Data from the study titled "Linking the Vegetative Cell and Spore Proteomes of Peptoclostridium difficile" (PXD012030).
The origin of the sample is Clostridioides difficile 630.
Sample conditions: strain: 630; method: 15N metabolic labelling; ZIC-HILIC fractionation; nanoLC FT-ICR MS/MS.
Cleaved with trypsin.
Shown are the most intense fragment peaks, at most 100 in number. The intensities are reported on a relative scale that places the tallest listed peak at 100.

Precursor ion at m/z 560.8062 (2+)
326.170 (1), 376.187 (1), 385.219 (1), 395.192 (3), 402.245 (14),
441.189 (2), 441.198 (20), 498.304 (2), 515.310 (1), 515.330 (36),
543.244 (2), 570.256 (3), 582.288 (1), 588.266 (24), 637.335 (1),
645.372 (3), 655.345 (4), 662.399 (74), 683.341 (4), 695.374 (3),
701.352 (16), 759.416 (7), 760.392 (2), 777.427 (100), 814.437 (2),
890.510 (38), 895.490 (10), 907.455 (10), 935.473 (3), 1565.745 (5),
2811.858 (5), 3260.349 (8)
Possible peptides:
1. ETIDFLLNR | 99%
Modified residues: none; Elemental formula: C50H81N13O16; Calculated monoisotopic mass: 1119.5924 Da; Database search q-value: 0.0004; Neutral mass: 1119.598 Da
Matched peaks: 402.245 is y_3 | 515.330 is y_4 | 662.399 is y_5 | 777.427 is y_6 | 890.510 is y_7 | 385.219 is y_3-NH3 | 498.304 is y_4-NH3 | 645.372 is y_5-NH3 | 759.416 is y_6-H2O | 760.392 is y_6-NH3 | 326.170 is b_3-H2O | 441.198 is b_4-H2O | 588.266 is b_5-H2O | 701.352 is b_6-H2O | 814.437 is b_7-H2O | 376.187 is int. IDF